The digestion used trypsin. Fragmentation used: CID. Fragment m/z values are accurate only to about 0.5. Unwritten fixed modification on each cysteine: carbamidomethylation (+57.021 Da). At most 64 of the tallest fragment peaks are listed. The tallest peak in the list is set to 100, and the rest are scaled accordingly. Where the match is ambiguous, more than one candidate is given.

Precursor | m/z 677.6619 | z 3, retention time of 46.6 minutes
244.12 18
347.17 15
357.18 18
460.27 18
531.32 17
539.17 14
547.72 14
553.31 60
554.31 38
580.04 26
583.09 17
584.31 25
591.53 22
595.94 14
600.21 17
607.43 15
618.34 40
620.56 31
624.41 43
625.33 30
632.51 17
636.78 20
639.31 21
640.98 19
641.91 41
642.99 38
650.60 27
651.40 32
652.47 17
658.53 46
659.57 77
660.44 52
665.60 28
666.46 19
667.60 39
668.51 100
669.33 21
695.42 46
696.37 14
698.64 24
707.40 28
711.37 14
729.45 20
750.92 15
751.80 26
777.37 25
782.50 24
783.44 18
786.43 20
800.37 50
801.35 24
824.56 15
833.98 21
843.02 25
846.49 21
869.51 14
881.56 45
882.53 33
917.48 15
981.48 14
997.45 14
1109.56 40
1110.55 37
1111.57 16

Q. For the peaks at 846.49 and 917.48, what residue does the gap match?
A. The interval measures 70.99 and matches alanine (A), residue mass 71.04.

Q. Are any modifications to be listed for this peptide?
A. No, none to report.

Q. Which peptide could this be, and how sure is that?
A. VHAACGATVSCADISALATR
Match confidence: firm

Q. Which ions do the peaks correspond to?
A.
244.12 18 ?
347.17 15 y3
357.18 18 ?
460.27 18 y4
531.32 17 y5
539.17 14 b5 or y10++
547.72 14 ?
553.31 60 ?
554.31 38 ?
580.04 26 ?
583.09 17 y11++
584.31 25 b12-H2O++
591.53 22 ?
595.94 14 ?
600.21 17 ?
607.43 15 ?
618.34 40 y6
620.56 31 ?
624.41 43 ?
625.33 30 ?
632.51 17 y12++
636.78 20 ?
639.31 21 ?
640.98 19 ?
641.91 41 b13-H2O++
642.99 38 ?
650.60 27 ?
651.40 32 ?
652.47 17 ?
658.53 46 ?
659.57 77 ?
660.44 52 ?
665.60 28 ?
666.46 19 ?
667.60 39 ?
668.51 100 ?
669.33 21 ?
695.42 46 ?
696.37 14 ?
698.64 24 ?
707.40 28 b14++
711.37 14 ?
729.45 20 ?
750.92 15 b15++
751.80 26 ?
777.37 25 b16-H2O++
782.50 24 ?
783.44 18 ?
786.43 20 b16++
800.37 50 ?
801.35 24 ?
824.56 15 ?
833.98 21 b17-H2O++
843.02 25 b17++
846.49 21 y8
869.51 14 b18-H2O++
881.56 45 ?
882.53 33 ?
917.48 15 y9
981.48 14 ?
997.45 14 ?
1109.56 40 ?
1110.55 37 ?
1111.57 16 ?

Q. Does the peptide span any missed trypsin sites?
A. No, none.

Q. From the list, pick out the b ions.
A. b14, b15, b16 and b17.